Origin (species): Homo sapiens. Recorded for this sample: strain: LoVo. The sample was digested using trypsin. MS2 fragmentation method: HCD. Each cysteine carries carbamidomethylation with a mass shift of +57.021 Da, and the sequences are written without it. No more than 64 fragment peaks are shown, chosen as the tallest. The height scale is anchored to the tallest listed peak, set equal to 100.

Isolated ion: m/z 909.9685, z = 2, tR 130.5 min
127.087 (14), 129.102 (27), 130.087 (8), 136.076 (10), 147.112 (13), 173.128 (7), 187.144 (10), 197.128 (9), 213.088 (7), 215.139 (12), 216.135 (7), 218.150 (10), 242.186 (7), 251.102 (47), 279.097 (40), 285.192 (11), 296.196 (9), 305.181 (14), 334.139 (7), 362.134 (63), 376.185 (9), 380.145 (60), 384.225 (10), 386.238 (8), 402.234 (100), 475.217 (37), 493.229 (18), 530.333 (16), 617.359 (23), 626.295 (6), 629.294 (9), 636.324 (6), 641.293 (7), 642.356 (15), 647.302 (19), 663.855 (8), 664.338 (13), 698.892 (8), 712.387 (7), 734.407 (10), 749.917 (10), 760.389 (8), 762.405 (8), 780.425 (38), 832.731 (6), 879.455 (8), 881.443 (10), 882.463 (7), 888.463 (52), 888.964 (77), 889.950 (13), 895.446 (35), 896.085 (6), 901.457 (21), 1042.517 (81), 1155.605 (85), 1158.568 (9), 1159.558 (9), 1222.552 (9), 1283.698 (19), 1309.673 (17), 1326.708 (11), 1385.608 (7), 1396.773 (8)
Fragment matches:
402.234  y(4)
1155.605  y(10)
1042.517  y(9)
362.134  b(3)-18
380.145  b(3)
251.102  a(2)
279.097  b(2)
780.425  y(7)
475.217  b(4)-18
895.446  y(8)
129.102  y(1)-18
617.359  y(6)
901.457  precursor-17^2+
647.302  b(5)-17
493.229  b(4)
1309.673  y(11)-17
530.333  y(5)
305.181  y(3)
147.112  y(1)
215.139  TL internal
285.192  LK[+43.0058] internal
1326.708  y(11)
136.076  imm. Y
384.225  y(4)-18
218.150  y(2)
187.144  TL-28 internal
197.128  TL-18 internal
376.185  LFD internal
663.855  y(11)^2+
386.238  TLK[+43.0058] internal
130.087  y(1)-17
760.389  b(6)-17
216.135  SK internal
Best hit: DYTLK[+43.0058]LFDYSKPSAK, 0.99
Modified residues: carbamylation on K5 | Precursor mass error: +1.4 ppm | Share of listed intensity explained: 69% | Protein: Cleavage stimulation factor subunit 1 (CSTF1, Q05048) | Position in protein: 194-208 | Measured neutral mass: 1817.922 Da | Residues the ladder does not order: D1-Y2